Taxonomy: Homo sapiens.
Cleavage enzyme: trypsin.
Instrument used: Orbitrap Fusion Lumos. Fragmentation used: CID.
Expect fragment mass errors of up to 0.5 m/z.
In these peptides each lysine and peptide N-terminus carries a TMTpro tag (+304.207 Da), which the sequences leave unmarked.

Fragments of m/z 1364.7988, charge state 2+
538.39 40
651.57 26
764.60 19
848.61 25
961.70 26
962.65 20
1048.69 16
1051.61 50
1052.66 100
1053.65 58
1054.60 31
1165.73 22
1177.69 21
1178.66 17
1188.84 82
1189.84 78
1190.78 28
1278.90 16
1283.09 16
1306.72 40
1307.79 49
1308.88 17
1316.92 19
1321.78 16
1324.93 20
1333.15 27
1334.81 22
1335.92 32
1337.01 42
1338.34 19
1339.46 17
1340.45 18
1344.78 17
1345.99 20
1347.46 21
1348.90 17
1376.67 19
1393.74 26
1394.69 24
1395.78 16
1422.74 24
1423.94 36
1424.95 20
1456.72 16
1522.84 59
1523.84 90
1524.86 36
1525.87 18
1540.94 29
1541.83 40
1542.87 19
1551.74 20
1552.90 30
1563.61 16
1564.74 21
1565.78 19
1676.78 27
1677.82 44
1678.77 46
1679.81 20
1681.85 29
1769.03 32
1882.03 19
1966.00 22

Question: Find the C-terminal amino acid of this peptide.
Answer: Lysine, symbol K.

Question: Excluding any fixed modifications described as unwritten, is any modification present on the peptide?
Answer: No, there is none to report.

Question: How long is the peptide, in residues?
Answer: Residue count: 19.

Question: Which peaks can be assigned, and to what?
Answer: 538.39 [y2], 651.57 [y3], 764.60 [y4], 1188.84 [y8], 1335.92 [y9], 848.61 [b5], 961.70 [b6], 1048.69 [b7], 1177.69 [b8], 1306.72 [b9], 1393.74 [b10], 1540.94 [b11], 1522.84 [b11-H2O], 962.65 [b6 13C], 1178.66 [b8 13C], 1189.84 [y8 13C], 1394.69 [b10 13C]

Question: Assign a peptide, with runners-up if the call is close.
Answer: ILSTELSEESFPTLLLISK (confidence 0.99)